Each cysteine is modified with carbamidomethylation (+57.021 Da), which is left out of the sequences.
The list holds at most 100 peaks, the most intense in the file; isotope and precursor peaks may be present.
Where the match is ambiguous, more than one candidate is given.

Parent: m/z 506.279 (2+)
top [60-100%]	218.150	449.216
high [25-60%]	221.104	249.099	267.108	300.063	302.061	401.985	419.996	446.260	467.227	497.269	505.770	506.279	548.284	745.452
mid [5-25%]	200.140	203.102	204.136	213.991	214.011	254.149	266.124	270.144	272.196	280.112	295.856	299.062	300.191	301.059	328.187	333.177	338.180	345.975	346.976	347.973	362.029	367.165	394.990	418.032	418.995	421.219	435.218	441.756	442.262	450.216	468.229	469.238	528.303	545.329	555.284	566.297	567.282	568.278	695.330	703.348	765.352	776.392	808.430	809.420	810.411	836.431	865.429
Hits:
  EHK[Lactyl]VIDAK [moderate, 75%]
Neutral mass: 1010.543 Da
Marked peaks: 218.150 is y2, 333.177 is y3, 446.260 is y4, 545.329 is y5, 745.452 is y6, 441.756 is y7^2, 267.108 is b2, 467.227 is b3, 566.297 is b4, 200.140 is y2-H2O, 528.303 is y5-NH3, 249.099 is b2-H2O, 449.216 is b3-H2O, 548.284 is b4-H2O, 776.392 is b6-H2O, 497.269 is p-H2O^2, 506.279 is p^2, 272.196 is internal K[Lactyl]V-CO, 300.191 is internal K[Lactyl]V, 328.187 is internal VID, 338.180 is internal HK[Lactyl], 442.262 is y7^2 M+1, 450.216 is b3-H2O M+1, 468.229 is b3 M+1

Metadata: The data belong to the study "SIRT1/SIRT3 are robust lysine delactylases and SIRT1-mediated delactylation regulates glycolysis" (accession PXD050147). The sample was sourced from Homo sapiens. HepG2 cell lysates were digested in solution with trypsin. Peptides were enriched with pan anti-Kla or pan anti-Kac antibody beads in NETN buffer, eluted with 0.1% TFA, and analysed label-free on a Q Exactive HF. Experimental condition: strain: HepG2; material: cells; health: hepatoblastoma; genotype: SIRT1 knockout; extract: lysine lactylation peptide enrichment (pan anti-Kla). The digesting enzyme was trypsin. The fragmentation method was HCD, and the measurements were made on Q Exactive HF.